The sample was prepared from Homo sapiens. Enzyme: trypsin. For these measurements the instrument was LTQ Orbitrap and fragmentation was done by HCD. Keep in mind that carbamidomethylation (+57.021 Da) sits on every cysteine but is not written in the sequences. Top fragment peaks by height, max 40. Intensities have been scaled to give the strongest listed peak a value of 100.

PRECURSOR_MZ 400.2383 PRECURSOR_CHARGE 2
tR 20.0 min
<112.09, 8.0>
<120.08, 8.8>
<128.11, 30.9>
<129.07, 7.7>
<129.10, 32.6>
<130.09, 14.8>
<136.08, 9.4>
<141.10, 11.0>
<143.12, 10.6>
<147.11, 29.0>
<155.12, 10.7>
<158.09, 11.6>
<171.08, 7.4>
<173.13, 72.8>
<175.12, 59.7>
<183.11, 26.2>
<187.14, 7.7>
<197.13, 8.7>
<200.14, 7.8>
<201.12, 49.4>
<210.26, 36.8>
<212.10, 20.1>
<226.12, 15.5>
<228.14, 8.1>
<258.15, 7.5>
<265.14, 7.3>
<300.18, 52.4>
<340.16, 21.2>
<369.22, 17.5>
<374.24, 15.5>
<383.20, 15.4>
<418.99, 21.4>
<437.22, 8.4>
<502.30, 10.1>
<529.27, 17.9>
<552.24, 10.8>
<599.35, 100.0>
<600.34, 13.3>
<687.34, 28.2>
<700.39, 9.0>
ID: VTPQNLK (0.99)
Elemental formula: C35H62N10O11
Calculated monoisotopic mass: 798.4600 Da
Share of listed intensity explained: 54%
From protein: Ribosomal protein uL30-like (RPL7L1, Q6DKI1)
Organism: Homo sapiens
Observed mass: 798.462 Da
Labelled peaks: 129.10 -> y1-H2O; 130.09 -> y1-NH3; 147.11 -> y1; 173.13 -> a2; 183.11 -> b2-H2O; 200.14 -> internal-NL-CO; 201.12 -> b2; 226.12 -> internal-PQ; 228.14 -> internal-NL; 300.18 -> y5++; 340.16 -> internal-PQN; 374.24 -> y3; 502.30 -> y4; 599.35 -> y5; 700.39 -> y6